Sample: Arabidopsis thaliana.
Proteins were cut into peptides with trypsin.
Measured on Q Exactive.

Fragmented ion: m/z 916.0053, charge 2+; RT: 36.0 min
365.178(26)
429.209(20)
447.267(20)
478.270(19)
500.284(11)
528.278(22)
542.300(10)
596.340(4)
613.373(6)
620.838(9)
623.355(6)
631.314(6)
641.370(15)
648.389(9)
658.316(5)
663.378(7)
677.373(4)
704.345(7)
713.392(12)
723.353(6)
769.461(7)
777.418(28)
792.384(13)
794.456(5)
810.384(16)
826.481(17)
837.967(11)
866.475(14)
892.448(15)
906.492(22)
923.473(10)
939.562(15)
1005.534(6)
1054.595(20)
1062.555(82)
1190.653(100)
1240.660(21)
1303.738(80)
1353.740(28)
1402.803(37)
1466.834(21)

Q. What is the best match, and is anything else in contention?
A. VGSGQVIKGLDEGILSMK [near certain]

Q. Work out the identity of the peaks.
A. [(429.209, "b5"), (478.270, "y4"), (500.284, "a6"), (528.278, "b6"), (613.373, "a7"), (620.838, "b13 2+"), (623.355, "b7-H2O"), (641.370, "b7"), (648.389, "y6"), (677.373, "b14 2+"), (769.461, "b8"), (777.418, "y7"), (794.456, "y15 2+"), (826.481, "b9"), (837.967, "y16 2+"), (866.475, "y17 2+"), (892.448, "y8"), (939.562, "b10"), (1005.534, "y9"), (1054.595, "b11"), (1062.555, "y10"), (1190.653, "y11"), (1240.660, "b13"), (1303.738, "y12"), (1353.740, "b14"), (1402.803, "y13"), (1466.834, "b15")]